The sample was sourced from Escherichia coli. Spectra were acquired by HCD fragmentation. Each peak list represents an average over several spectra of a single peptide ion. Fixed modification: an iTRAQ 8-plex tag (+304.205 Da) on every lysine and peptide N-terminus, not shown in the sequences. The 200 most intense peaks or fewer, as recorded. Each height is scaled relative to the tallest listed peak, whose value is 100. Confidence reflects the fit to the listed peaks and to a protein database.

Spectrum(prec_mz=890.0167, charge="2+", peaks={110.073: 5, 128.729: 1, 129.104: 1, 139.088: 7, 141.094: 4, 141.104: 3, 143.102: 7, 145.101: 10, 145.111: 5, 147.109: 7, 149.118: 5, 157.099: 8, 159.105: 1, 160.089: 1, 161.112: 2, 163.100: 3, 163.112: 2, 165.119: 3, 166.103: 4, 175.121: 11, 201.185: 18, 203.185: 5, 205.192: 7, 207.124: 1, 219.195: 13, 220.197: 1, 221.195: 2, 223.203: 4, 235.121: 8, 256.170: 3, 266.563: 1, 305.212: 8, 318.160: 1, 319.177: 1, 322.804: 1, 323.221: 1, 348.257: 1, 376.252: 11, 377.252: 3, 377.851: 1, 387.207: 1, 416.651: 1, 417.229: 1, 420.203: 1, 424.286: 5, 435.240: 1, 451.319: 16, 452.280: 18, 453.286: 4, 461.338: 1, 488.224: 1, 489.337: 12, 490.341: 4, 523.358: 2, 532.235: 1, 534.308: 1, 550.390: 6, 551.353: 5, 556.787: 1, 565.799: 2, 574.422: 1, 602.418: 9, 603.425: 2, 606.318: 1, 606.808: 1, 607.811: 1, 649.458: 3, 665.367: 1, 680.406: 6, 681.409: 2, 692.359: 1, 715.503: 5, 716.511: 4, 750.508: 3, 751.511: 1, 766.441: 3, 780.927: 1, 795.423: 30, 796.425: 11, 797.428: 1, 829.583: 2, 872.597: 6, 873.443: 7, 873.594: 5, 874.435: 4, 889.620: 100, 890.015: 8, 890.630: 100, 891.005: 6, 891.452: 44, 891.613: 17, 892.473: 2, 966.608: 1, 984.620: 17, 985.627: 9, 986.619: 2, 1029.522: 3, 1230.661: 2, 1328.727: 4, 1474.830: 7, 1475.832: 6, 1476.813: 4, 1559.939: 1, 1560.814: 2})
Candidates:
1. FVEDPHTVVK 99%
PTMs: only the fixed ones | Monoisotopic mass: 1778.0188 Da | Cleavages seen: 9 of 9 | Order not shown by the fragments: none
Peak annotations: 795.423 b4, 452.280 b1, 984.620 y6, 451.319 y1, 796.425 b4 isotope, 985.627 y6 isotope, 890.015 precursor^2+, 305.212 whole tag, 680.406 b3, 550.390 y2, 551.353 b2, 424.286 a1, 110.073 immonium H, 1328.727 b9, 453.286 b1 isotope, 750.508 y4, 649.458 y3, 1029.522 b6, 986.619 y6 2nd isotope, 681.409 b3 isotope, 565.799 b7^2+, 523.358 a2, 892.473 b5, 751.511 y4 isotope, 556.787 b7-18^2+, 966.608 y6-18, 797.428 b4 2nd isotope, 435.240 int. PHTV, 606.318 b8-18^2+, 534.308 int. PHTVV